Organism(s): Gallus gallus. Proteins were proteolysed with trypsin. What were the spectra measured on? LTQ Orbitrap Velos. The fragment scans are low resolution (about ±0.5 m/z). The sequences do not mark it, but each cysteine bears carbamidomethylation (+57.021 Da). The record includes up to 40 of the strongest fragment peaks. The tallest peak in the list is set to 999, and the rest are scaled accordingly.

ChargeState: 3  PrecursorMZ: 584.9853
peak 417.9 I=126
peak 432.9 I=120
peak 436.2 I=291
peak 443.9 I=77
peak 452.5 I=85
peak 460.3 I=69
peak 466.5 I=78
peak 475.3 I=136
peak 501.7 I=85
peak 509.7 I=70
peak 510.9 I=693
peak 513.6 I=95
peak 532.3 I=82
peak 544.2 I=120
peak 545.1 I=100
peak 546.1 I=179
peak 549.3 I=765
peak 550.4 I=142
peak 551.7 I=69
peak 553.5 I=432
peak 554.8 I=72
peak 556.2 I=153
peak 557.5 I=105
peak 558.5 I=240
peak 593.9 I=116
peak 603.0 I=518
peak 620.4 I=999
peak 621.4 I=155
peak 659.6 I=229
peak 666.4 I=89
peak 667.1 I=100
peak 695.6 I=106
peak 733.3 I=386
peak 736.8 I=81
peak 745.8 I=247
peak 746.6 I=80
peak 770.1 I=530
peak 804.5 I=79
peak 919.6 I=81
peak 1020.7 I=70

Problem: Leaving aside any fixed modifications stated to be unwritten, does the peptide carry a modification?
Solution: Yes, list oxidation on M14.

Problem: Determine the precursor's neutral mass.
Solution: Using (m/z − 1.00728) × 3, the mass is 1751.934 Da.

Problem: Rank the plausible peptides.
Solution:
1) TIHKVSPADALALM[Oxidation]NR [99%]

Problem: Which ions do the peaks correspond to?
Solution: 436.2 = y(3) | 549.3 = y(4) | 620.4 = y(5) | 804.5 = y(7) | 919.6 = y(8) | 460.3 = y(8)²⁺ | 544.2 = y(10)²⁺ | 770.1 = y(14)²⁺ | 666.4 = b(6) | 417.9 = b(8)²⁺ | 475.3 = b(9)²⁺ | 1020.7 = b(10) | 510.9 = b(10)²⁺ | 603.0 = b(12)²⁺ | 659.6 = b(13)²⁺ | 532.3 = y(4)-NH3 | 466.5 = b(9)-H2O²⁺ | 558.5 = b(11)-H2O²⁺ | 593.9 = b(12)-H2O²⁺ | 733.3 = y(6) or b(14)²⁺ | 550.4 = y(4) iso1 | 621.4 = y(5) iso1

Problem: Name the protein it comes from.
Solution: CN hydrolase domain-containing protein (LOC107056139, A0A8V0XW73), residues 40 to 55; it is shared, with other genes numbering 2.